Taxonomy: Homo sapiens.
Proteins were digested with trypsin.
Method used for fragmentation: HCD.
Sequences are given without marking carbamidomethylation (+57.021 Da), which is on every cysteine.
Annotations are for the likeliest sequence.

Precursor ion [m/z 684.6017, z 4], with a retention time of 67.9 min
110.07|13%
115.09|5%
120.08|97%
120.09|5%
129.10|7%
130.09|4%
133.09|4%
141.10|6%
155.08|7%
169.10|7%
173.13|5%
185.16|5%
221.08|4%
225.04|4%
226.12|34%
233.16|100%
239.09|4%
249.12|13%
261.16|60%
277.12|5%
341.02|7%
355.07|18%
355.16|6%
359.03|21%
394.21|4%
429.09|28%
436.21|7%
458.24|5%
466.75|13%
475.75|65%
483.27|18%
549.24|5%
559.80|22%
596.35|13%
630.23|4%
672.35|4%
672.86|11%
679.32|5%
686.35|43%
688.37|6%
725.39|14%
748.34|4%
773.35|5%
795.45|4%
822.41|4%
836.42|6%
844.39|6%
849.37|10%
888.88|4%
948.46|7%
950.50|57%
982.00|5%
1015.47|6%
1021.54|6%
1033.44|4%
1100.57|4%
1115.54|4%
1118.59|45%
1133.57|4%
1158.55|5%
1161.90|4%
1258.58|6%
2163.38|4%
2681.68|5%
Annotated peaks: y5 483.27, y6 596.35, y7 725.39, y9 950.50, y9^2+ 475.75, y10 1021.54, y11 1118.59, y11^2+ 559.80, y14^2+ 672.35, b2 261.16, y1-H2O 129.10, y1-NH3 130.09, y8-NH3 836.42, y9-H2O^2+ 466.75, y11-H2O 1100.57, a2 233.16, PA-CO internal 141.10, PG internal 155.08, PA internal 169.10, PQ internal 226.12, PQE internal 355.16, PAPQ internal 394.21, Imm-H 110.07, Imm-F 120.08
Proposed peptide: FLVTAQNPAHEPSPGAPAPQELGAAHK
How sure: probable
Modified residues: none
Molecular formula: C122H187N35O37
Calculated mass: 2734.3827 Da
Error: -1.8 ppm
Explained intensity: 67%
Residues whose order the peaks leave open: F1-L2, V3-S13, P14-A16, P19-Q20, G23-K27